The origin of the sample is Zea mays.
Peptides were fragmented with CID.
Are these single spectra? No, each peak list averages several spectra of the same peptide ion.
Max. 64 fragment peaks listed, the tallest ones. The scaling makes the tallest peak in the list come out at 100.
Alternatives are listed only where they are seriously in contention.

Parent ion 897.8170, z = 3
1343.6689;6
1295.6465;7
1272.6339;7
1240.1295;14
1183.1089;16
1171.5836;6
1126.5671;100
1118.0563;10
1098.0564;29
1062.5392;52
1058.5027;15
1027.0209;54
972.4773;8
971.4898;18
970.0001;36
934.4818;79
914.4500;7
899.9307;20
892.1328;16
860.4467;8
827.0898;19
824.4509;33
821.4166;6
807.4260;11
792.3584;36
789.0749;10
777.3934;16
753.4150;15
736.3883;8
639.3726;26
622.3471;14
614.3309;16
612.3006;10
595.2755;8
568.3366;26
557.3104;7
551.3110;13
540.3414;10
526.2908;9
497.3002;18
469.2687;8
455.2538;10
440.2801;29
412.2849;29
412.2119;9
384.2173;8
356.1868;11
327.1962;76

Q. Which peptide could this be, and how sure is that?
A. IVNIGAANAPSQVLATLSGHYGPVWR
Estimated confidence: 99%
Competing matches: nothing close

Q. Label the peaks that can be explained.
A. 327.1962 is b3, 356.1868 is internal NIGA, 384.2173 is internal VNIG, 412.2119 is internal PSQV, 412.2849 is a4, 440.2801 is b4, 497.3002 is b5, 540.3414 is a6, 551.3110 is b6-NH3, 557.3104 is y4, 568.3366 is b6, 614.3309 is y5, 622.3471 is b7-NH3, 639.3726 is b7, 736.3883 is b8-NH3, 753.4150 is b8, 777.3934 is y6, 789.0749 is y23 3+, 807.4260 is b9-NH3, 824.4509 is b9, 827.0898 is y24 3+, 892.1328 is p-NH3 3+, 914.4500 is y7, 934.4818 is y17 2+, 970.0001 is y18 2+, 1027.0209 is y19 2+, 1058.5027 is y9, 1062.5392 is y20 2+, 1098.0564 is y21 2+, 1118.0563 is y22-NH3 2+, 1126.5671 is y22 2+, 1171.5836 is y10, 1183.1089 is y23 2+, 1240.1295 is y24 2+, 1272.6339 is y11, 1343.6689 is y12